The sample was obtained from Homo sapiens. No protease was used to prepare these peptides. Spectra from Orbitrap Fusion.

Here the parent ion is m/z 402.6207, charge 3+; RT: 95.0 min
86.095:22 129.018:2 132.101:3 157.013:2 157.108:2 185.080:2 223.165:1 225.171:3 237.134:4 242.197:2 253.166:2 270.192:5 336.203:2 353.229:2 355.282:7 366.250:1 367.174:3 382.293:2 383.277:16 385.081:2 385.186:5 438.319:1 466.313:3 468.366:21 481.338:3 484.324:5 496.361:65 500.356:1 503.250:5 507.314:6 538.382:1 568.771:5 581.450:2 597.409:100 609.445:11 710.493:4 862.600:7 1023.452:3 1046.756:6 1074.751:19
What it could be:
- RLLLLPRVLL - 99%
PTMs: none
Elemental formula: C58H108N16O11
Theoretical neutral mass: 1204.8383 Da
Cleavages seen: 8 of 9
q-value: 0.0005
Species: Homo sapiens
Residues the ladder does not order: R1-L2
Labelled peaks: y5 at 597.409; b4 at 496.361; Imm-L/I at 86.095; a4 at 468.366; b9 at 1074.751; b3 at 383.277; b5 at 609.445; a3 at 355.282; b7 at 862.600; a9 at 1046.756; b2 at 270.192; y6 at 710.493; internal-LPRV at 466.313; b8^2 at 481.338; y1 at 132.101; a5 at 581.450; a2 at 242.197; b2-NH3 at 253.166; internal-PRV at 353.229; y4 at 500.356; b3-NH3 at 366.250